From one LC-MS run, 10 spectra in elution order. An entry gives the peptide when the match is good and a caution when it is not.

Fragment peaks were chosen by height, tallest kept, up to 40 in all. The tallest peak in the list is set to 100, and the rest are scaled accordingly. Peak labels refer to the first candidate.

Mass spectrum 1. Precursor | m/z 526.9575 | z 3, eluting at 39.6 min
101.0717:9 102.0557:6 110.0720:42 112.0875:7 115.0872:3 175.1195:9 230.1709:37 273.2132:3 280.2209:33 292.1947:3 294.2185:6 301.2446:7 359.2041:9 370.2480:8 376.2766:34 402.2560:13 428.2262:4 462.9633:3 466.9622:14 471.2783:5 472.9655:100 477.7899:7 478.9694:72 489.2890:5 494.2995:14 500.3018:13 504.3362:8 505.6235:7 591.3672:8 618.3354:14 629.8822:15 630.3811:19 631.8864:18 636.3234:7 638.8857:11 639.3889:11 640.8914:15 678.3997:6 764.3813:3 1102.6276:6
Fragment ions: 230.1709 (intact tag), 376.2766 (y1), 494.2995 (prec-H3PO4^3+), 504.3362 (y3), 591.3672 (y4), 505.6235 (prec-CH4SO^3+), 678.3997 (y5), 294.2185 (b1^2+)
Leading candidate: (+229.16)-K(+229.16)M(+15.99)S(+79.97)SSGAK(+229.16) (good, 85%)
Mass error: +3.2 ppm | Backbone bonds with an ion: 5 of 7 | Stretches of unproven order: M2-S3, G6-A7

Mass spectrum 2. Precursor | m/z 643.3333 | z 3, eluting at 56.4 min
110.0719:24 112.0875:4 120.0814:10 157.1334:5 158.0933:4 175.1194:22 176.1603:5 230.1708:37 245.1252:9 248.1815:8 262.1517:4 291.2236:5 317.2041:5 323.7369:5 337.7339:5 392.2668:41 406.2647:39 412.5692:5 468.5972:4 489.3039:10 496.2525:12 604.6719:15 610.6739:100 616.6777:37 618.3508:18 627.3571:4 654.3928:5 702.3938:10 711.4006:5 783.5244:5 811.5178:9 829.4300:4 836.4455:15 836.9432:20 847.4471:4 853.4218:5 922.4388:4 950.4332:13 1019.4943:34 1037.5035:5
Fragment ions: 610.6739 (prec-H3PO4^3+), 406.2647 (b3^2+), 230.1708 (intact tag), 1019.4943 (y10-H3PO4), 110.0719 (Imm-H), 175.1194 (y1), 618.3508 (b8-H3PO4^2+), 496.2525 (y4), 489.3039 (b5-H3PO4^2+), 120.0814 (Imm-F), 811.5178 (b3), 245.1252 (y2-NH3), 783.5244 (a3), 853.4218 (y8), 337.7339 (b2^2+), 711.4006 (b10-H3PO4^2+), 317.2041 (b1), 922.4388 (y9-H3PO4), 112.0875 (Imm-R-NH3), 158.0933 (y1-NH3), 262.1517 (y2)
Leading candidate: (+229.16)-SK(+229.16)HPS(+79.97)GSNVSFSR (firm, 98%)
Mass error: +3.2 ppm | Backbone bonds with an ion: 7 of 12 | Stretches of unproven order: P4-S5, G6-V9, S10-F11

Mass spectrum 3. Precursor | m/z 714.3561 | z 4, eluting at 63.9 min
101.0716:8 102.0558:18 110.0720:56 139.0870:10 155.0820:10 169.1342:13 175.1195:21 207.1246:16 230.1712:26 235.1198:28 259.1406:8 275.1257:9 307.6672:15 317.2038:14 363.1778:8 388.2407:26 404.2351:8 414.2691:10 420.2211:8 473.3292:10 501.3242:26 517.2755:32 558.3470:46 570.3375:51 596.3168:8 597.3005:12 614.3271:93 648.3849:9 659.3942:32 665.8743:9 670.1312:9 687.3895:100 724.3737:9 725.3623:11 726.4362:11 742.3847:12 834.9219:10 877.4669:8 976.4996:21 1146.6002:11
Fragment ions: 687.3895 (b5), 614.3271 (y6), 110.0720 (Imm-H), 558.3470 (b4), 517.2755 (y5), 659.3942 (a5), 235.1198 (internal-PH), 230.1712 (intact tag), 501.3242 (b3), 388.2407 (b2), 976.4996 (y9), 175.1195 (y1), 102.0558 (Imm-E), 207.1246 (internal-PH-CO), 307.6672 (y6^2+), 317.2038 (b1), 597.3005 (y6-NH3), 742.3847 (y7), 725.3623 (y7-NH3), 1146.6002 (y11), 473.3292 (a3), 275.1257 (internal-HH), 724.3737 (y7-H2O), 259.1406 (y5^2+), 101.0716 (Imm-Q), 420.2211 (y4), 596.3168 (y6-H2O), 363.1778 (internal-PHQ)
Leading candidate: (+229.16)-SALGEPIS(+79.97)PTGDHHGLPHQPPASSR (good, 85%); or (+229.16)-SALGEPISPT(+79.97)GDHHGLPHQPPASSR (speculative, 10%)
The doubt is over which residue is modified.
Mass error: +6.7 ppm | Backbone bonds with an ion: 12 of 24 | Stretches of unproven order: P6-H14, G15-L16, P17-H18, A22-S24

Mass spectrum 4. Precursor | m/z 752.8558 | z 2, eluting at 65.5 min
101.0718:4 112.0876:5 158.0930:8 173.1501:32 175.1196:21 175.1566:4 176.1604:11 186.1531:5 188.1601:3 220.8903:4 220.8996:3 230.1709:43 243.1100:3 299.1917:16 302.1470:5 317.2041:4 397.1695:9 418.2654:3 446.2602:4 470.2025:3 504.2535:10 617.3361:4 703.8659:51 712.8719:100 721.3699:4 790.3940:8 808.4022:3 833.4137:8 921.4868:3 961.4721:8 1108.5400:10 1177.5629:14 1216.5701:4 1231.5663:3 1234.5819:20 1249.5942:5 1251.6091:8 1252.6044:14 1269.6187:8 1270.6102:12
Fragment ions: 703.8659 (prec-H3PO4^2+), 230.1709 (intact tag), 175.1196 (y1), 504.2535 (y5), 1108.5400 (y10), 397.1695 (b1), 158.0930 (y1-NH3), 833.4137 (y8), 790.3940 (b5-H3PO4), 961.4721 (y9), 302.1470 (y3-NH3), 112.0876 (Imm-R-NH3), 101.0718 (Imm-Q), 446.2602 (b2-H3PO4), 617.3361 (y6), 243.1100 (internal-GQG)
Leading candidate: (+229.16)-S(+79.97)FQESLGQGSR (firm, 99%)
Mass error: +3.2 ppm | Backbone bonds with an ion: 6 of 10 | Stretches of unproven order: E4-S5, G7-S10

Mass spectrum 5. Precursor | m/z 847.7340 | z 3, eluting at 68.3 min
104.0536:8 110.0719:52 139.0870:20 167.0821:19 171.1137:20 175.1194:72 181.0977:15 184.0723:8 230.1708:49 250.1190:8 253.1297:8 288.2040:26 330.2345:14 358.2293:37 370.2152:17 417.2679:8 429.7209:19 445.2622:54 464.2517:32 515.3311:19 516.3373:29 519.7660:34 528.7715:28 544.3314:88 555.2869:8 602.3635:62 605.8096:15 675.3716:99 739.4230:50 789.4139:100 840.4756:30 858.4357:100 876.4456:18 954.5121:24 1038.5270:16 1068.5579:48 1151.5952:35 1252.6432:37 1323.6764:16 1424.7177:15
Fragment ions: 789.4139 (b5), 858.4357 (b6-H3PO4), 675.3716 (b4), 544.3314 (b3), 175.1194 (y1), 602.3635 (y5), 445.2622 (b2), 110.0719 (Imm-H), 739.4230 (y6), 230.1708 (intact tag), 1068.5579 (y9), 1252.6432 (y11-CH4SO), 358.2293 (b1), 1151.5952 (y10-CH4SO), 840.4756 (y7), 516.3373 (a3), 288.2040 (y2), 954.5121 (y8), 515.3311 (y4), 370.2152 (y6^2+), 1323.6764 (y12-CH4SO), 330.2345 (a1), 104.0536 (Imm-M), 417.2679 (a2)
Leading candidate: (+229.16)-QSVMNS(+79.97)PTATM(+15.99)NNTHSNILR (fair, 80%); or (+229.16)-QSVMNSPT(+79.97)ATM(+15.99)NNTHSNILR (speculative, 15%)
The doubt is over which residue is modified.

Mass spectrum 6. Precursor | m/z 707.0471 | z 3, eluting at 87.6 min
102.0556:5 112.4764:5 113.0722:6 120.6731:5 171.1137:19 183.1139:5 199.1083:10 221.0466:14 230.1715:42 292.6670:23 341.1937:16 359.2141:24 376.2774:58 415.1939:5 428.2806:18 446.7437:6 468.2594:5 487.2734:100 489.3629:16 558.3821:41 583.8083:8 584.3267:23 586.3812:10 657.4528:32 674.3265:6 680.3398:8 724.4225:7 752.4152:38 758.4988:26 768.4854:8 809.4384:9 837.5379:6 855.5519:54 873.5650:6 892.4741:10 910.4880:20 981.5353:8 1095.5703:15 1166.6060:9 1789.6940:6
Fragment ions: 487.2734 (b2), 376.2774 (y1), 855.5519 (y6-H3PO4), 230.1715 (intact tag), 558.3821 (y3-H3PO4), 752.4152 (b5), 657.4528 (y4-H3PO4), 758.4988 (y5-H3PO4), 359.2141 (b1), 584.3267 (b3), 910.4880 (b7), 171.1137 (internal-PT-CO), 428.2806 (y6-H3PO4^2+), 489.3629 (y2), 1095.5703 (b9), 199.1083 (internal-PT), 892.4741 (b7-H2O), 1166.6060 (b10), 809.4384 (b6), 724.4225 (a5), 102.0556 (Imm-E), 468.2594 (y6-H2O^2+)
Leading candidate: (+229.16)-EQPPAGTANAPTVS(+79.97)IK(+229.16) (firm, 99%)
Mass error: +3.2 ppm | Backbone bonds with an ion: 10 of 15 | Stretches of unproven order: P4-A5, A8-N9, P11-S14

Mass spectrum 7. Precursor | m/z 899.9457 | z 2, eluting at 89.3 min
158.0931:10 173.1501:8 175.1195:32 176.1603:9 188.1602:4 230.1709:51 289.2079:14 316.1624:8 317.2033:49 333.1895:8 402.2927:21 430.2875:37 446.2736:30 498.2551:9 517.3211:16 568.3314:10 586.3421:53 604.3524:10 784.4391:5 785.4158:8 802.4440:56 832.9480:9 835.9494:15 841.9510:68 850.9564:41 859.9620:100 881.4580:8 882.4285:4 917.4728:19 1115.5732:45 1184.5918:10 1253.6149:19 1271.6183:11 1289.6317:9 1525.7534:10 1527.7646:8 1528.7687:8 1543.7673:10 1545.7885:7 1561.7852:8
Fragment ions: 802.4440 (y7), 586.3421 (b4-H3PO4), 230.1709 (intact tag), 317.2033 (b1), 1115.5732 (y10), 850.9564 (prec-H3PO4^2+), 430.2875 (b2), 175.1195 (y1), 446.2736 (y4), 402.2927 (a2), 917.4728 (y8), 517.3211 (b3), 289.2079 (a1), 1271.6183 (y12-H3PO4), 1184.5918 (y11-H3PO4), 158.0931 (y1-NH3), 316.1624 (y3-NH3), 785.4158 (y7-NH3), 333.1895 (y3), 784.4391 (b6-H3PO4), 882.4285 (b6)
Leading candidate: (+229.16)-SLSS(+79.97)PTDNLELSAR (good, 95%)
Mass error: +3.1 ppm | Backbone bonds with an ion: 9 of 13 | Stretches of unproven order: P5-T6, N8-E10, S12-A13

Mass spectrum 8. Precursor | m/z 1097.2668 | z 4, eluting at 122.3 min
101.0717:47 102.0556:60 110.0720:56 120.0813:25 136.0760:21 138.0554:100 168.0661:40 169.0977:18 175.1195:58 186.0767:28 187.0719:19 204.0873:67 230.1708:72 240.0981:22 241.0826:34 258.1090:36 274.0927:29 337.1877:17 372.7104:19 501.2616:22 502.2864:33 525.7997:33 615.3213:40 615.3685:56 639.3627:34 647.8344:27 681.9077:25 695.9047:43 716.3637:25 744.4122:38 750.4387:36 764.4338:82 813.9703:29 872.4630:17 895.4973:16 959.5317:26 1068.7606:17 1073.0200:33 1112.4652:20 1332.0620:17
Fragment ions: 764.4338 (b9^2+), 230.1708 (intact tag), 102.0556 (Imm-E), 175.1195 (y1), 110.0720 (Imm-H), 101.0717 (Imm-Q), 695.9047 (b8^2+), 639.3627 (b7^2+), 525.7997 (y6^2+), 813.9703 (b10^2+), 647.8344 (y8^2+), 959.5317 (b12^2+), 120.0813 (Imm-F), 716.3637 (b4), 136.0760 (Imm-Y), 1112.4652 (y16-H3PO4^2+), 895.4973 (b11^2+)
Leading candidate: (+229.16)-EEIDK(+229.16)FGIHVYQFPEC(+57.02)DS(+79.97)DEDEDFK(+229.16)QQDR (good, 85%)
Mass error: +6.9 ppm | Backbone bonds with an ion: 10 of 28 | Stretches of unproven order: E1-D4, K5-G7, F13-D21, E22-D23, F24-D28

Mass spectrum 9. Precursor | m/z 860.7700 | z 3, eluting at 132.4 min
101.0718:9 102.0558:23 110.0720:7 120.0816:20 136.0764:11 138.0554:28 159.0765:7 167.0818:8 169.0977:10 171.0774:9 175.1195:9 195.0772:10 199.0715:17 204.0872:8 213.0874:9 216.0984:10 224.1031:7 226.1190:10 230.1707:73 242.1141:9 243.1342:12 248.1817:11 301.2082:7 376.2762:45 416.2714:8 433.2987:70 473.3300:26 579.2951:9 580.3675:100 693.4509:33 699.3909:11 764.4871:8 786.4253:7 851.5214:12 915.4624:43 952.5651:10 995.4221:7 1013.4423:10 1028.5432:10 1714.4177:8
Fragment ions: 580.3675 (y3), 230.1707 (intact tag), 433.2987 (y2), 376.2762 (y1), 915.4624 (b7-H3PO4), 693.4509 (y4), 102.0558 (Imm-E), 120.0816 (Imm-F), 851.5214 (y6), 243.1342 (internal-EI), 699.3909 (b5-H3PO4), 952.5651 (y7), 216.0984 (internal-TN), 1013.4423 (b7), 1028.5432 (b8-H3PO4), 416.2714 (y2-NH3), 764.4871 (y5), 786.4253 (b6-H3PO4), 301.2082 (b1), 995.4221 (b7-H2O), 159.0765 (internal-SA)
Leading candidate: (+229.16)-ATLS(+79.97)DSEIETNSATSAIFGK(+229.16) (fair, 70%); or (+229.16)-AT(+79.97)LSDSEIETNSATSAIFGK(+229.16) (speculative, 20%); or (+229.16)-ATLSDS(+79.97)EIETNSATSAIFGK(+229.16) (speculative, 10%)
The doubt is over which residue is modified.

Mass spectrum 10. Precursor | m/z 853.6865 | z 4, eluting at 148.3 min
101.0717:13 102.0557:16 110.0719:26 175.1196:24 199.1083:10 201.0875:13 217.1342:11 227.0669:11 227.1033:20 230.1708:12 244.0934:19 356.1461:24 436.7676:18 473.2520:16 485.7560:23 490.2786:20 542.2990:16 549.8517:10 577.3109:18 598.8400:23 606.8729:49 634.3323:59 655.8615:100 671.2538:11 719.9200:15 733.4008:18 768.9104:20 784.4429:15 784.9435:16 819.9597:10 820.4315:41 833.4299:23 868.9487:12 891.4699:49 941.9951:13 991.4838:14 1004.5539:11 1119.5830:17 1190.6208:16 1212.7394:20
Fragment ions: 655.8615 (b7^2+), 634.3323 (y6), 606.8729 (b7-H3PO4^2+), 891.4699 (y9), 820.4315 (y8), 356.1461 (internal-PEE), 175.1196 (y1), 598.8400 (b6^2+), 485.7560 (b4^2+), 833.4299 (b10^2+), 768.9104 (b9^2+), 227.1033 (internal-PE), 1212.7394 (b7-H3PO4), 490.2786 (y4), 244.0934 (internal-DQ), 577.3109 (y5), 733.4008 (y7), 436.7676 (b4-H3PO4^2+), 1119.5830 (y11), 784.9435 (b10-H3PO4^2+ isotope), 473.2520 (y4-NH3), 102.0557 (Imm-E), 1190.6208 (y12), 542.2990 (b5^2+), 719.9200 (b9-H3PO4^2+), 784.4429 (b10-H3PO4^2+), 101.0717 (Imm-Q), 201.0875 (internal-EA), 941.9951 (b13-H3PO4^2+), 868.9487 (b11^2+), 230.1708 (intact tag), 1004.5539 (y10), 671.2538 (internal-PEEAED), 819.9597 (b11-H3PO4^2+), 549.8517 (b6-H3PO4^2+), 199.1083 (internal-PE-CO)
Leading candidate: (+229.16)-S(+79.97)K(+229.16)TDLLNPEEAEDQLADIASVGSPFAR (fair, 75%); or (+229.16)-SK(+229.16)T(+79.97)DLLNPEEAEDQLADIASVGSPFAR (speculative, 25%)
The doubt is over which residue is modified.

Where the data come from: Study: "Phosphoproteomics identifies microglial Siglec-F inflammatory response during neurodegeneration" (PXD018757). The sample originates from Mus musculus. The protease here was trypsin. The technique used to fragment the peptides was HCD.